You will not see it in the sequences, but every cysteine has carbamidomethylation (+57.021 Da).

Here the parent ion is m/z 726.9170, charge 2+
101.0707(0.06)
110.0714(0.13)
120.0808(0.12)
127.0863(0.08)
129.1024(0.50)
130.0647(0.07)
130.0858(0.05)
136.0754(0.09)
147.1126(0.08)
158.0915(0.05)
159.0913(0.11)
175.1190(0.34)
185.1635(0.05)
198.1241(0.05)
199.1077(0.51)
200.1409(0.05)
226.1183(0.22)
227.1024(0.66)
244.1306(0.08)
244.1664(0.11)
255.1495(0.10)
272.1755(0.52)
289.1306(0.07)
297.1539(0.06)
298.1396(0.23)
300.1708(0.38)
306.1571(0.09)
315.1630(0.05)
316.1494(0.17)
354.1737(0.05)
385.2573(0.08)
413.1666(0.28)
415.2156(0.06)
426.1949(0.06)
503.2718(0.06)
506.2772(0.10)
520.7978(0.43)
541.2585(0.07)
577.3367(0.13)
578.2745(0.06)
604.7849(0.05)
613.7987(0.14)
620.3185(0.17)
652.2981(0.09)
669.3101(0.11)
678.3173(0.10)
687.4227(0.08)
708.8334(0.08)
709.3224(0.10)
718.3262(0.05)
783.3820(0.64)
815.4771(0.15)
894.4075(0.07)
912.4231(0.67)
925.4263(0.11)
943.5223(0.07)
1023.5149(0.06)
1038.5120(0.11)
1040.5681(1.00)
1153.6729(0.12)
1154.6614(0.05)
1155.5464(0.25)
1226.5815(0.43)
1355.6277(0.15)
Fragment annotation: y1 = 175.1190, y3 = 385.2573, y6 = 687.4227, y7 = 815.4771, y8 = 943.5223, y9^2 = 520.7978, y10 = 1153.6729, y10^2 = 577.3367, b2 = 300.1708, y1-NH3 = 158.0915, a2 = 272.1755, immonium Q = 101.0707, immonium W = 159.0913
Top hit: WLLPQQSSKPLR [98%]
Modified residues: none; Explained intensity: 22%; From protein: Pleckstrin homology domain-containing family F member 2 (DPMN_015284, A0A9D4S3H6); Measured neutral mass: 1451.819 Da

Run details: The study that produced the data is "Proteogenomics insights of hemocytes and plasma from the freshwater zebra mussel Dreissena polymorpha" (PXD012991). Species: Dreissena polymorpha. Proteins were cut into peptides with trypsin. Data were collected on Q Exactive.